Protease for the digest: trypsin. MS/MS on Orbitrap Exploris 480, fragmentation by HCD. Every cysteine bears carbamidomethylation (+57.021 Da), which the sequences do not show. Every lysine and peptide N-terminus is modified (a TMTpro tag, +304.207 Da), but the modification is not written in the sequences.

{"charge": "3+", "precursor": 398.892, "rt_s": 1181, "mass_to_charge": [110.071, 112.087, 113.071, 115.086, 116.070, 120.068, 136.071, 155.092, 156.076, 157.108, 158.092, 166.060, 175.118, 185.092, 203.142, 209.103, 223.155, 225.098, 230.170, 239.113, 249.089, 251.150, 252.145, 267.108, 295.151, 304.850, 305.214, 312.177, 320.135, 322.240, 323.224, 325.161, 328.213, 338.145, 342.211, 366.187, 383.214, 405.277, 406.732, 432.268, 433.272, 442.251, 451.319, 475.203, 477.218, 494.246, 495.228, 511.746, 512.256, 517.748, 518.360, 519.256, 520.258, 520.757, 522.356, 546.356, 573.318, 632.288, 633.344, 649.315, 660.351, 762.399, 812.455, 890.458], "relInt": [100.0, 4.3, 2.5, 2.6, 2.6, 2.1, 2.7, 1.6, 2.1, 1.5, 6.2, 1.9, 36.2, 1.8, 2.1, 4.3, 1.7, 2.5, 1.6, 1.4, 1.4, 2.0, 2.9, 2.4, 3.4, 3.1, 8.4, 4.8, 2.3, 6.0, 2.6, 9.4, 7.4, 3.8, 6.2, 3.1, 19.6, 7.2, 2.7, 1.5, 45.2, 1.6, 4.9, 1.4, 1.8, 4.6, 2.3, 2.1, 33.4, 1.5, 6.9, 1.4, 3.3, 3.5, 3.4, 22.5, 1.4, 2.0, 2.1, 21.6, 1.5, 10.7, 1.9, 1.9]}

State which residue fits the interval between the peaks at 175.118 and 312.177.
The separation is 137.059, consistent with histidine (H) at residue mass 137.059.

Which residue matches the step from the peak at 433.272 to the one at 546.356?
With a residue mass of 113.084, leucine or isoleucine (L/I) matches the gap of 113.084.

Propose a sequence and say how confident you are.
1. QLHEAHR	secure

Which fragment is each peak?
110.071 imm(H) | 112.087 imm(R-NH3) | 157.108 y1-H2O | 158.092 y1-NH3 | 175.118 y1 | 209.103 int(AH) | 223.155 int(LH-CO) | 239.113 int(HE-CO) | 251.150 int(LH) | 267.108 int(HE) | 295.151 y2-NH3 | 305.214 intact tag | 312.177 y2 | 320.135 int(HEA-H2O) | 325.161 y5(2+) | 338.145 int(HEA) | 342.211 b3(2+) | 366.187 y3-NH3 | 383.214 y3 | 405.277 a1 | 406.732 b4(2+) | 433.272 b1 | 442.251 b5(2+) | 475.203 int(HEAH) | 494.246 y4-H2O | 495.228 y4-NH3 | 512.256 y4 | 518.360 a2 | 546.356 b2 | 632.288 y5-NH3 | 649.315 y5 | 762.399 y6 | 812.455 b4

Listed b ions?
b1, b2, b3, b4 and b5.

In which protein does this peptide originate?
Dystrophin (DMD, P11532), residues 3037 to 3043.

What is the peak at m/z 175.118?
mz=175.118; ion=y1; description=the last residue (R), charge 1+

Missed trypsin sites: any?
Missed sites: 0.